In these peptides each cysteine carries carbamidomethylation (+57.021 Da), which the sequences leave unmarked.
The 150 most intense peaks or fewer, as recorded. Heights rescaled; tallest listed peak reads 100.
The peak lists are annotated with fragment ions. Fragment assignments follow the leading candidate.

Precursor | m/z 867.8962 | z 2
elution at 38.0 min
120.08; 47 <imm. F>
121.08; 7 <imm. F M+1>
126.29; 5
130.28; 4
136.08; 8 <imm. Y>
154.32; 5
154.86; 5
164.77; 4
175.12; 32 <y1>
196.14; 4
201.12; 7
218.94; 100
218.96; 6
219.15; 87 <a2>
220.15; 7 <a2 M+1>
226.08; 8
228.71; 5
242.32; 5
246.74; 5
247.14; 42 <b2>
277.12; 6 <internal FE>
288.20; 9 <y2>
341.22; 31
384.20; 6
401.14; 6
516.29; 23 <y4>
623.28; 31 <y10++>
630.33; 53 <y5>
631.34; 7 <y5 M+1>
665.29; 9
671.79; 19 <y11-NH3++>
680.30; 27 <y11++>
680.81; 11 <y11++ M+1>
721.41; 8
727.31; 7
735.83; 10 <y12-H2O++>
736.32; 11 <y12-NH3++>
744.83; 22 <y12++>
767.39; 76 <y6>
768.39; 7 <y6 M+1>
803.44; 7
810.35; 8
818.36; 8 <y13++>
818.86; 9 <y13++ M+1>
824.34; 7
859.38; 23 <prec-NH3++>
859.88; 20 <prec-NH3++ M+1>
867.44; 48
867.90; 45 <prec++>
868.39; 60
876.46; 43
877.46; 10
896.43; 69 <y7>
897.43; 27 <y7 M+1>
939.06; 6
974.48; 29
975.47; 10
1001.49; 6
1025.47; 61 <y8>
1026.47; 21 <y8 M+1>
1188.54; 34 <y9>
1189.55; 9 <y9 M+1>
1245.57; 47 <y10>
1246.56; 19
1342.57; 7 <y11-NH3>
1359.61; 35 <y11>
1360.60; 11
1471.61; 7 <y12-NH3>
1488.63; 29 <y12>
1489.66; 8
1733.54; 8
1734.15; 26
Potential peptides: {"VFENGYEEHNNNLR": 0.99}
Modifications: none; Monoisotopic mass: 1733.7758 Da; Precursor mass error: +1.2 ppm; Backbone bonds with an ion: 12 of 13; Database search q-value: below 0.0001; Measured neutral mass: 1733.778 Da; Residues the ladder does not order: none

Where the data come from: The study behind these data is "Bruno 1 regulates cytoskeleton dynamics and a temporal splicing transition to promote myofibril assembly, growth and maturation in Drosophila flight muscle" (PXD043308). The sample was obtained from Drosophila melanogaster. Sample details: material: flight muscle. Peptides were generated by digestion with trypsin. Acquisition details: instrument Q Exactive HF, fragmentation HCD.